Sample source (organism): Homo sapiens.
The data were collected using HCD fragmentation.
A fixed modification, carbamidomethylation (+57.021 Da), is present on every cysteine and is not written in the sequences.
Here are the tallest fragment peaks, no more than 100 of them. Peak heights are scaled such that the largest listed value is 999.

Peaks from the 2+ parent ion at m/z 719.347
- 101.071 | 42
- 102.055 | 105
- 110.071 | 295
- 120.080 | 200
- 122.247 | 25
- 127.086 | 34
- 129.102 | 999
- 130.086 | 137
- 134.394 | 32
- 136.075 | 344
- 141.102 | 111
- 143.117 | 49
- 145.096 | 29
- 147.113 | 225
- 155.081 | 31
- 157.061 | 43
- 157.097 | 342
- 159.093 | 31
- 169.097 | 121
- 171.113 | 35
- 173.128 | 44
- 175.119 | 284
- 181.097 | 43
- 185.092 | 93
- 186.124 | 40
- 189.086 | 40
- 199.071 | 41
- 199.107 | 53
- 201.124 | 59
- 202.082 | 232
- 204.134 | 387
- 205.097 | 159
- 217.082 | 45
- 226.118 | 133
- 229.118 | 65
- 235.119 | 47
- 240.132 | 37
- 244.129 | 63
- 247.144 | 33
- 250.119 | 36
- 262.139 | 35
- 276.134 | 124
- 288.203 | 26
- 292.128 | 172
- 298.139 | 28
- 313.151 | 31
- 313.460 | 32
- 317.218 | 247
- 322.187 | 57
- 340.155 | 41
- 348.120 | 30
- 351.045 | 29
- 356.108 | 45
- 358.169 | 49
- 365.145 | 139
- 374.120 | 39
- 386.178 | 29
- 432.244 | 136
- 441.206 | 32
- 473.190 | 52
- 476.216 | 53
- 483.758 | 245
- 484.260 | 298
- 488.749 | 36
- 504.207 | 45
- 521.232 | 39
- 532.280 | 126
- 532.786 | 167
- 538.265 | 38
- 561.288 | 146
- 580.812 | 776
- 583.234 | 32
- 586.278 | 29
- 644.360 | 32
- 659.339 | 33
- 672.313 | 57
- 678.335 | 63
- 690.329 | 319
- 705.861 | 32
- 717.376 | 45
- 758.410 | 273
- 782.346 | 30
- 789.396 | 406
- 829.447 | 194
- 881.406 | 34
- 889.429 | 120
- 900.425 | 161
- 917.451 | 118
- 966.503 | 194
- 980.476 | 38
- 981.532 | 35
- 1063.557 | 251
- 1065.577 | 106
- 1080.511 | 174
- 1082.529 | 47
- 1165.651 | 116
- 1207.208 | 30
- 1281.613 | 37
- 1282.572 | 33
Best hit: GVSNYQVEEDIGK (confidence 99%)
Mods: none
Monoisotopic mass: 1436.6783 Da
Explained intensity: 43%
From protein: NEDD8-activating enzyme E1 regulatory subunit (NAE1, Q13564)
Location: 444-456
Organism: Homo sapiens
What each peak is:
101.071 → immonium Q
102.055 → immonium E
129.102 → a2
130.086 → y1-17
136.075 → immonium Y
147.113 → y1
157.097 → b2
186.124 → y2-18
204.134 → y2
226.118 → b3-18
244.129 → b3
317.218 → y3
356.108 → int EED-18
358.169 → b4
365.145 → int SNY
374.120 → int EED
432.244 → y4
473.190 → int VEED
504.207 → b5-17
521.232 → b5
561.288 → y5
672.313 → y6-18
690.329 → y6
789.396 → y7
900.425 → y8-17
917.451 → y8
1080.511 → y9